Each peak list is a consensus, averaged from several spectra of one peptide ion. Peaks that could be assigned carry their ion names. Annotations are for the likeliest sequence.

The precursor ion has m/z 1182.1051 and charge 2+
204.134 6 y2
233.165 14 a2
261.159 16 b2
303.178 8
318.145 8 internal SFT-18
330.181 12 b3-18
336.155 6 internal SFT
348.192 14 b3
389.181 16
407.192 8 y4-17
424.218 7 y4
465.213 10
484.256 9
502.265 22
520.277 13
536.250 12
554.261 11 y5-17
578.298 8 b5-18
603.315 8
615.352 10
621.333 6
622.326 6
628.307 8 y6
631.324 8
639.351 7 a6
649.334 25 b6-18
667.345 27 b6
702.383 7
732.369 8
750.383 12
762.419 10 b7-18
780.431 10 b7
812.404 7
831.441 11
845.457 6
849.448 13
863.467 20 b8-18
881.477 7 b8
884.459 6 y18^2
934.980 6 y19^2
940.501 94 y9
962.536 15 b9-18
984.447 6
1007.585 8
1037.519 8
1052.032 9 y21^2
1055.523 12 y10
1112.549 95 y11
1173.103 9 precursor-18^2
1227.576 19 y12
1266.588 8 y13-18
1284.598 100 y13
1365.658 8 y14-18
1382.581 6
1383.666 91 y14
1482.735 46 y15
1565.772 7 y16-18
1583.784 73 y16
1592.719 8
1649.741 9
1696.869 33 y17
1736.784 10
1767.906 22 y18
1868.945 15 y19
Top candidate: IFSFTALTVVGDGN[Deamidated]GRVGFGYGK 0.99
Theoretical neutral mass: 2362.1957 Da; Bond coverage: 16 of 22; From protein: Small ribosomal subunit protein uS5 (rpsE, P0A7W1); Residues: 30-52; Taxon: Escherichia coli

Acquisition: Biological source: Escherichia coli. Spectra were acquired by HCD fragmentation.